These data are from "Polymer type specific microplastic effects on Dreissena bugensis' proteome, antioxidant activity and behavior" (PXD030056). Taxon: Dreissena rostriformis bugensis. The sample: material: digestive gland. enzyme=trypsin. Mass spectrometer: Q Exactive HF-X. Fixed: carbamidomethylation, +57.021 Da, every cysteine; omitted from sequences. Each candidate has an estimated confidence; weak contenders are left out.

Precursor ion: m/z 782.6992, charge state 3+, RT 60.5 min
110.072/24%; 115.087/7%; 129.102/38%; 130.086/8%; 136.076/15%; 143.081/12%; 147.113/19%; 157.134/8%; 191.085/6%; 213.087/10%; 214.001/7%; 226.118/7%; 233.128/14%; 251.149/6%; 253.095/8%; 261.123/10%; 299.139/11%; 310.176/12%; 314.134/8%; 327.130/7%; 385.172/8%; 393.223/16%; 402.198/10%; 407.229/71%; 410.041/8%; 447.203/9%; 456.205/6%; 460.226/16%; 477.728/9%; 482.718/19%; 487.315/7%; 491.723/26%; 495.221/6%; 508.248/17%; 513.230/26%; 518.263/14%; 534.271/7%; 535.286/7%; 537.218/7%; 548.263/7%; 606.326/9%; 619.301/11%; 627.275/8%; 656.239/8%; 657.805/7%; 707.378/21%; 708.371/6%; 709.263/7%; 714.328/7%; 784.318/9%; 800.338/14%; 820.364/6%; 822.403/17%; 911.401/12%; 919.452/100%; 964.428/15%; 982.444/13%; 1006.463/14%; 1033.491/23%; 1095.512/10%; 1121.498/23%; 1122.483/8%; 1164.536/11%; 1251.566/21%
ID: AAIHDCDKAISMNPDTAQPYK, probability 0.99
Chemical formula: C99H156N28O34S2
Residues whose order the peaks leave open: I3-H4, C6-K8
Ions assigned:
110.072 → immonium H
115.087 → a2
129.102 → y1-H2O
130.086 → y1-NH3
136.076 → immonium Y
143.081 → b2
147.113 → y1
213.087 → int. PD
226.118 → int. QP
233.128 → int. PY-CO
251.149 → int. IH
253.095 → int. HD
261.123 → int. PY
310.176 → y2
314.134 → int. PDT
327.130 → int. NPD
385.172 → int. PDTA
393.223 → b4
407.229 → y3
447.203 → b8-H2O++
456.205 → b8++
460.226 → y8++
482.718 → b9-H2O++
491.723 → b9++
508.248 → b5
513.230 → int. PDTAQ
518.263 → y4-NH3
535.286 → y4
548.263 → b10++
606.326 → y5
707.378 → y6
714.328 → b13++
820.364 → b15++
822.403 → y7
911.401 → b8
919.452 → y8
964.428 → b9-H2O
982.444 → b9
1033.491 → y9
1095.512 → b10
1164.536 → y10
1251.566 → y11